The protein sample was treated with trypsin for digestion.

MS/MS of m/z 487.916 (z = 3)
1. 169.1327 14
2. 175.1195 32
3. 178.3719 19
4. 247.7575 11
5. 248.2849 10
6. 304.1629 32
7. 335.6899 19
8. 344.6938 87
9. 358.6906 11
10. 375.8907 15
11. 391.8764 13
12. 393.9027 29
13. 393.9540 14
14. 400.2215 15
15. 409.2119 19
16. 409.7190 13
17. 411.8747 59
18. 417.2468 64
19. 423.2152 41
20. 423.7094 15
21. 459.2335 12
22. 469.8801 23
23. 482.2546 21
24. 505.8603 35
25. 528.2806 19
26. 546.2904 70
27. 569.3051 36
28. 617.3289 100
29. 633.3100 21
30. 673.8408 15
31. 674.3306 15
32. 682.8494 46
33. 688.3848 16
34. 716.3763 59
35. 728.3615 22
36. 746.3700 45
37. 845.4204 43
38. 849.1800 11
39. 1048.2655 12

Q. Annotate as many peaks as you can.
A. {"175.12": "y1", "304.16": "y2", "417.25": "y3", "546.29": "y4", "617.33": "y5", "746.37": "y6", "633.31": "y10²⁺", "682.85": "y11²⁺", "569.31": "b5", "716.38": "b6", "358.69": "b6²⁺", "845.42": "b7", "423.22": "b7²⁺", "400.22": "y3-NH3", "528.28": "y4-H2O", "728.36": "y6-H2O", "673.84": "y11-H2O²⁺", "674.33": "y11-NH3²⁺", "169.13": "a2", "688.38": "a6"}

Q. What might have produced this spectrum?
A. PVRESFEAELER (0.99)

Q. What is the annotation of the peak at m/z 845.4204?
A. m/z 845.4204 represents b7, namely the first 7 residues (PVRESFE), charge 1+.

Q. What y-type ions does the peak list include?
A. y1, y2, y3, y4, y5, y6, y10 and y11.